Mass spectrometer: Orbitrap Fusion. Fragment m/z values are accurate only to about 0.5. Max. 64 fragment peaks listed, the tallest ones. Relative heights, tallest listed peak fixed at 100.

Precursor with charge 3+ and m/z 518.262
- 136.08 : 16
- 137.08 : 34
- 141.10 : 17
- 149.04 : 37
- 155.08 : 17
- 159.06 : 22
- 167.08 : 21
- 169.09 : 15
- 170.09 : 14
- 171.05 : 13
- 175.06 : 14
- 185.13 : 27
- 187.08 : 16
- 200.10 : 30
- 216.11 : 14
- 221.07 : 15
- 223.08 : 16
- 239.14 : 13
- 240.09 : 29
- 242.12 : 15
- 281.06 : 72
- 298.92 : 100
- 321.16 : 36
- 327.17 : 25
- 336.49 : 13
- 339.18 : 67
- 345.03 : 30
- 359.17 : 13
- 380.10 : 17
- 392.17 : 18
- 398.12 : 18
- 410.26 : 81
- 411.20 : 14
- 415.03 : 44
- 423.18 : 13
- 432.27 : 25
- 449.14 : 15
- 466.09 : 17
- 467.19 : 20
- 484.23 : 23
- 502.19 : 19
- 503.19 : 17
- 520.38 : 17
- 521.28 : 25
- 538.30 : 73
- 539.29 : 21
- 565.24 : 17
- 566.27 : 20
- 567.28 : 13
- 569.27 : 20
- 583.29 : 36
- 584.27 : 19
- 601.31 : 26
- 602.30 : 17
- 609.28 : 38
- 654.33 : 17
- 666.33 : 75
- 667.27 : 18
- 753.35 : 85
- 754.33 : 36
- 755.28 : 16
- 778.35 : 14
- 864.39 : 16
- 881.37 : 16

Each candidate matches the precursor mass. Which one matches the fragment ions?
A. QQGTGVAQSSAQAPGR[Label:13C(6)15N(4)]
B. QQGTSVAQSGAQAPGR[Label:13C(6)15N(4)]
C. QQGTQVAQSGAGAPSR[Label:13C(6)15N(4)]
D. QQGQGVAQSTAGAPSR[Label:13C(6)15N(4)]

B; QQGTSVAQSGAQAPGR[Label:13C(6)15N(4)]. Matched b and y fragment ions: 9 for A, 13 for B, 4 for C and 3 for D.

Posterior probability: 0.99
Annotated peaks: 185.13 y1, 242.12 y2, 339.18 y3, 410.26 y4, 538.30 y5, 609.28 y6, 666.33 y7, 753.35 y8, 881.37 y9, 502.19 b5, 601.31 b6, 167.08 y1-H2O, 321.16 y3-H2O, 521.28 y5-NH3, 239.14 b2-H2O, 240.09 b2-NH3, 398.12 b4-NH3, 484.23 b5-H2O, 583.29 b6-H2O, 654.33 b7-H2O, 411.20 y4 13C, 539.29 y5 13C, 667.27 y7 13C, 754.33 y8 13C